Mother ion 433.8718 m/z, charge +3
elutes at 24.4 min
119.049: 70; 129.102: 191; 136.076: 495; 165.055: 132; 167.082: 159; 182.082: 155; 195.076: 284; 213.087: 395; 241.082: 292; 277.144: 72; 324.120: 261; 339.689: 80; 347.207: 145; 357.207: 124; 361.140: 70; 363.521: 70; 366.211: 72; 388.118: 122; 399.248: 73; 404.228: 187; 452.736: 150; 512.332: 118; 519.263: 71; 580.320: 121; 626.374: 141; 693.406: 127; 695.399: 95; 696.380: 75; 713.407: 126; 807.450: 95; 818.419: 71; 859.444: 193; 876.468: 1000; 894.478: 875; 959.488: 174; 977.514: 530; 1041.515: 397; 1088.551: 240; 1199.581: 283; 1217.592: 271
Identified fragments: 136.076 = immonium Y, 182.082 = y1, 241.082 = b2-H2O, 347.207 = y5++, 388.118 = b3-H2O, 399.248 = int RNK, 404.228 = y6++, 512.332 = int LRNK, 580.320 = y4, 693.406 = y5, 807.450 = y6, 876.468 = y7-H2O, 894.478 = y7, 977.514 = y8-CH4SO, 1041.515 = y8
First choice: EEM(+15.99)SNLRNKY (0.99)
Mods: oxidation on M3 | Chemical formula: C53H86N16O20S | Monoisotopic mass: 1298.5925 Da | Precursor mass error: +0.8 ppm | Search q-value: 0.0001 | Organism: Homo sapiens | Neutral mass: 1298.594 Da | Order taken from the database: R7-K9

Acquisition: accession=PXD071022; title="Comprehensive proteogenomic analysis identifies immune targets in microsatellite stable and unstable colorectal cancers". The sample was taken from Homo sapiens. Recorded for this sample: material: primary tumor tissue (sigmoid colon); clinical group: colon adenocarcinoma; extract: HLA class I peptides (W6/32 immunoprecipitation). Protease digestion: not performed. Recorded on Orbitrap Ascend.